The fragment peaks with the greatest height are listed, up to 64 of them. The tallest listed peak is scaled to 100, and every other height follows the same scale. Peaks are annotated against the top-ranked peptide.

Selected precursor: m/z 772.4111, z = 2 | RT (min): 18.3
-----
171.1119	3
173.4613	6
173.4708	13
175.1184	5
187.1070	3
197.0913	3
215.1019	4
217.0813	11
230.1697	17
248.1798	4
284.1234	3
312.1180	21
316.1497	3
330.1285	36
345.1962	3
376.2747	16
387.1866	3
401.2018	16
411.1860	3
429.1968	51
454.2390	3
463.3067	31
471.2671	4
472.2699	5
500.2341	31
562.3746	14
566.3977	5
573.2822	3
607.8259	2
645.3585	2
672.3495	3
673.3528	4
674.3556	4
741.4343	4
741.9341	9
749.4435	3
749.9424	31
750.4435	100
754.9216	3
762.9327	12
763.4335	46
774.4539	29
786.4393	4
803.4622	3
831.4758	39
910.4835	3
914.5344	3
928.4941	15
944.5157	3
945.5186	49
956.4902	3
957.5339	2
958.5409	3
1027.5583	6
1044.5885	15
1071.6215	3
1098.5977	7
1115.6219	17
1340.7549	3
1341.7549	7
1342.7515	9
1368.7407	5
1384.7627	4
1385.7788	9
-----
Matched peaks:
* 376.2747 = y1+ +K[+229.1629]
* 463.3067 = y2+ +S
* 562.3746 = y3+ +V
* 774.4539 = y5+ +PD
* 831.4758 = y6+ +G
* 945.5186 = y7+ +N
* 1044.5885 = y8+ +V
* 1115.6219 = y9+ +A
* 215.1019 = b2+ +[+42.0106]-AT
* 330.1285 = b3+ +D
* 429.1968 = b4+ +V
* 500.2341 = b5+ +A
* 928.4941 = y7-NH3+
* 1027.5583 = y8-NH3+
* 1098.5977 = y9-NH3+
* 197.0913 = b2-H2O+
* 312.1180 = b3-H2O+
* 411.1860 = b4-H2O+
* 187.1070 = a2+
* 401.2018 = a4+
* 171.1119 = int VA
* 217.0813 = int TD
* 316.1497 = int TDV
* 387.1866 = int TDVA
* 230.1697 = intact tag
Assignment: [+42.0106]-ATDVAVNGPDVSK[+229.1629] (prob. 0.99)
PTMs: acetylation on the N-terminus and a TMT 6/10/11-plex tag on K13
Monoisotopic mass: 1542.8092 Da
Share of listed intensity explained: 57%
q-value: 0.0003
Protein: Pre-mRNA-splicing factor PRP46 (CTHT_0008910, G0S066)
Protein positions: 2-14
Precursor neutral mass: 1542.808 Da
Order not fixed by the main ion series: A1-T2, P9-D10

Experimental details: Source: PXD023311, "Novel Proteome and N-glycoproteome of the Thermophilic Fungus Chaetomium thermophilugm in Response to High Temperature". The analysed material came from Thermochaetoides thermophila. Sample details: strain: CGMCC 3.17990; material: mycelium; medium: CCM medium; time: 3 days growth; temperature: 30, 50 and 55 °C mixed in one TMT set; fraction: 4. Digested with trypsin. The spectra come from Q Exactive Plus, and fragmentation was by HCD.